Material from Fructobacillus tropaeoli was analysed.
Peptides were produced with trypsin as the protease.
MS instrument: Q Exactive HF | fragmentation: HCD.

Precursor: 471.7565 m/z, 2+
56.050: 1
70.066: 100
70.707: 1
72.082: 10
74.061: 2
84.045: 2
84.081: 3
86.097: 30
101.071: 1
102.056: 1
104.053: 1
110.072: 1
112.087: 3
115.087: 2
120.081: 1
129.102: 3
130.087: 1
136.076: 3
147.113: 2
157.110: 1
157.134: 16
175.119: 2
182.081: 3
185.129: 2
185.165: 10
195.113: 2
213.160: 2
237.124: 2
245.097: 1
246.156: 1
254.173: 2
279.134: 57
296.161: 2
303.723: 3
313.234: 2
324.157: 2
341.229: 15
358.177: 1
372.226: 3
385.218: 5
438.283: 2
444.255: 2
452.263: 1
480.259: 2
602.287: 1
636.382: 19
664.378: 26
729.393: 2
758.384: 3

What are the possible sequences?
AIRPPEPY, probability 90%

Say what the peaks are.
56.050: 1 ?
70.066: 100 P immonium
70.707: 1 ?
72.082: 10 ?
74.061: 2 ?
84.045: 2 E-H2O immonium
84.081: 3 ?
86.097: 30 L/I immonium
101.071: 1 ?
102.056: 1 E immonium
104.053: 1 ?
110.072: 1 ?
112.087: 3 R-NH3 immonium
115.087: 2 ?
120.081: 1 ?
129.102: 3 ?
130.087: 1 ?
136.076: 3 Y immonium
147.113: 2 ?
157.110: 1 ?
157.134: 16 a2
175.119: 2 ?
182.081: 3 y1
185.129: 2 b2
185.165: 10 ?
195.113: 2 PP internal
213.160: 2 ?
237.124: 2 ?
245.097: 1 ?
246.156: 1 ?
254.173: 2 ?
279.134: 57 y2
296.161: 2 ?
303.723: 3 ?
313.234: 2 a3
324.157: 2 PPE internal
341.229: 15 b3
358.177: 1 ?
372.226: 3 ?
385.218: 5 ?
438.283: 2 b4
444.255: 2 ?
452.263: 1 ?
480.259: 2 RPPE internal
602.287: 1 y5
636.382: 19 a6
664.378: 26 b6
729.393: 2 ?
758.384: 3 y6

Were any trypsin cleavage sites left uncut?
None.